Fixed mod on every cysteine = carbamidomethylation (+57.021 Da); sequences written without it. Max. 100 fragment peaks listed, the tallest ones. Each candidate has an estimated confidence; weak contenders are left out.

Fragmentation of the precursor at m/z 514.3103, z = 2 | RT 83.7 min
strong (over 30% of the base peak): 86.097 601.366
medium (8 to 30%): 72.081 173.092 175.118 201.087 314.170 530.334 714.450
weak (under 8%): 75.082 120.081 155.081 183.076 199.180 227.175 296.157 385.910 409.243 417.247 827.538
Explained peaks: 175.118 = y(1), 417.247 = y(3), 530.334 = y(4), 601.366 = y(5), 714.450 = y(6), 827.538 = y(7), 201.087 = b(2), 314.170 = b(3), 183.076 = b(2)-H2O, 296.157 = b(3)-H2O, 409.243 = b(4)-H2O, 173.092 = a(2), 199.180 = int LI-CO, 227.175 = int LI, 86.097 = imm(L/I)
Assignment: EALIALLER - 0.99
Modified residues: none
Elemental formula: C46H82N12O14
Precursor mass error: -1.3 ppm
Share of listed intensity explained: 89%
Bond coverage: 6 of 8
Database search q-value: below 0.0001
Neutral mass: 1026.606 Da
Order not fixed by the main ion series: E1-A2, L7-E8

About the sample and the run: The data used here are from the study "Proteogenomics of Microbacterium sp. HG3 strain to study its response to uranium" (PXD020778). Derived from Microbacterium sp. Sample conditions: strain: HG3. The protease used was trypsin. Analysis was carried out on Q Exactive HF.